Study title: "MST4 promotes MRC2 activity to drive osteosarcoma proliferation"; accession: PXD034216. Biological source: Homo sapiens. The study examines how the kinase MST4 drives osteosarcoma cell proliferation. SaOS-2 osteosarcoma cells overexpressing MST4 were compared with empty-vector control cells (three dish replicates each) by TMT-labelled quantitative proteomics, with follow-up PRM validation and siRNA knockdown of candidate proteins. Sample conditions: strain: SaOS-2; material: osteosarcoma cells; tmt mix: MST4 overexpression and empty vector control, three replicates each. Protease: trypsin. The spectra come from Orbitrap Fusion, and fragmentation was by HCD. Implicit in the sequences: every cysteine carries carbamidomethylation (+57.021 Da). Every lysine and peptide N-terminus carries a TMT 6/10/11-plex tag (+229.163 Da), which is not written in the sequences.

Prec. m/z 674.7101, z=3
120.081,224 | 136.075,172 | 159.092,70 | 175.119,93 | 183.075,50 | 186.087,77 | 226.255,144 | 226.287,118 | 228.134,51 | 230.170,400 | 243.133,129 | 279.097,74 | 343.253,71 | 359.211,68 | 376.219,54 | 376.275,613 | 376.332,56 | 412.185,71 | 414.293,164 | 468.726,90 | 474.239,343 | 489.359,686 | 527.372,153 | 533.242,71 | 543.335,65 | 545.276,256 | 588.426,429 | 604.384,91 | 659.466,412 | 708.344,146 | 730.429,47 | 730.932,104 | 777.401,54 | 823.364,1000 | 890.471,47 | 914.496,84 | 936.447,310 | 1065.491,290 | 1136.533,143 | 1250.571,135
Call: EN(deam)AYDLEANLAVLK
Confidence: very strong
Formula: C85[13C]8H150N18[15N]2O29
Monoisotopic mass: 2021.1087 Da
Matched intensity: 75%
Backbone bonds with an ion: 13 of 13
Neutral mass: 2021.108 Da
Ion assignments: 823.36: b5 | 489.36: y2 | 376.28: y1 | 588.43: y3 | 659.47: y4 | 230.17: tag ion | 474.24: b2 | 936.45: b6 | 1065.49: b7 | 545.28: b3 | 136.08: imm(Y) | 708.34: b4 | 1136.53: b8 | 1250.57: b9 | 243.13: internal-LE | 186.09: internal-AN | 279.10: internal-YD | 359.21: b1 | 228.13: internal-NL